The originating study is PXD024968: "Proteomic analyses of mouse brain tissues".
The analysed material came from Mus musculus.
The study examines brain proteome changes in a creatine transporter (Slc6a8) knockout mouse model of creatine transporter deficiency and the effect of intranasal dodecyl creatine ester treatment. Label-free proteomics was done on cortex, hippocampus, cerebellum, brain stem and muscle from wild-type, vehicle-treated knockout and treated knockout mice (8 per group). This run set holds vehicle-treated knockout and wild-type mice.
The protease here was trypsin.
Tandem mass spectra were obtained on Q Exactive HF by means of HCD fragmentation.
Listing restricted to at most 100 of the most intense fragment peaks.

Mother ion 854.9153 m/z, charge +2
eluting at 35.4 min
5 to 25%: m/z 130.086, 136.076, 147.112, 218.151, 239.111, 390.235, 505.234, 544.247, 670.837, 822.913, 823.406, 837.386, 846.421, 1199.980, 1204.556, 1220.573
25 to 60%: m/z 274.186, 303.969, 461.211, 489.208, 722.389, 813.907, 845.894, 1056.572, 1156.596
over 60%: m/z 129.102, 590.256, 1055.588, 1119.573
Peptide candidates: {"TSYHTPADM[Oxidation]LSVTAAK": "90%"}
Mods: oxidation on M9 | Calculated mass: 1707.8138 Da | Matched intensity: 49% | Cleavages seen: 5 of 15 | Protein match: Nebulin (Neb, A0A571BF58) | Residues: 2106-2121 | Residues whose order the peaks leave open: T1-H4, P6-V12, T13-A14
Annotated peaks: 129.10 y1-H2O+; 130.09 y1-NH3+; 136.08 Imm-Y; 147.11 y1+; 218.15 y2+; 390.24 y4+; 461.21 a4+; 489.21 b4+; 544.25 int(PADM[Oxidation]L); 590.26 b5+; 670.84 y13-NH3++; 822.91 precursor-CH4SO++; 1119.57 y11+